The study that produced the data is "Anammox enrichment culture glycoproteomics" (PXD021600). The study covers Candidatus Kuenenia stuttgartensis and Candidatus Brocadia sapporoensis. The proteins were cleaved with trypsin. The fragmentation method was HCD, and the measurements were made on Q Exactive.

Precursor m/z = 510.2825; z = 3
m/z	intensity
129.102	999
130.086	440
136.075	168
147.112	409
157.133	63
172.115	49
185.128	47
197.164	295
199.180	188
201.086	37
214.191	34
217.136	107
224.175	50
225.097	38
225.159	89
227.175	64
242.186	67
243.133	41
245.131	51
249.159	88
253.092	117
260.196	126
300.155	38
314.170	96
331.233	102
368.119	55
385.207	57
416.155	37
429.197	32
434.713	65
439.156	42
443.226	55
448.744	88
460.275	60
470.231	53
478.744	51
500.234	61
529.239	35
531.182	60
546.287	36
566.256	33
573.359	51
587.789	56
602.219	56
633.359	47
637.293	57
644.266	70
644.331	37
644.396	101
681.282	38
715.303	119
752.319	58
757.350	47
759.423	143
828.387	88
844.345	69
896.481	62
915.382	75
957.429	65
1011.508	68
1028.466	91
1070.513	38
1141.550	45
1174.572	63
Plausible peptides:
#1 KIIYDHDALEAIK 99%
Elemental formula: C70H113N17O21
Theoretical neutral mass: 1527.8297 Da
Precursor error: -2.6 ppm
Explained intensity: 73%
Cleavages seen: 11 of 12
Peak identities: y(1)-H2O (129.102), y(1)-NH3 (130.086), y(1) (147.112), int. II-CO (199.180), imm. Y (136.075), y(7) (759.423), y(2) (260.196), int. DH (253.092), y(3) (331.233), y(6) (644.396), int. ALE (314.170), b(2)-NH3 (225.159), y(8)++ (448.744), y(9) (1011.508), b(2) (242.186), b(7)-NH3++ (434.713), int. II (227.175), y(10) (1174.572), int. AL-CO (157.133), y(8) (896.481), y(4) (460.275), int. YDHD (531.182), int. ALEA (385.207), y(10)++ (587.789), int. DHD (368.119), b(7)++ (443.226), b(8)-NH3++ (470.231), y(5) (573.359), b(8)++ (478.744), b(2)-H2O (224.175), int. AL (185.128), b(5) (633.359), int. DHDA (439.156), int. LE (243.133), int. DH-CO (225.097), int. DAL (300.155), int. YDH (416.155), y(11)++ (644.331), int. EA (201.086), int. IYDH (529.239), a(2) (214.191), int. DALE (429.197)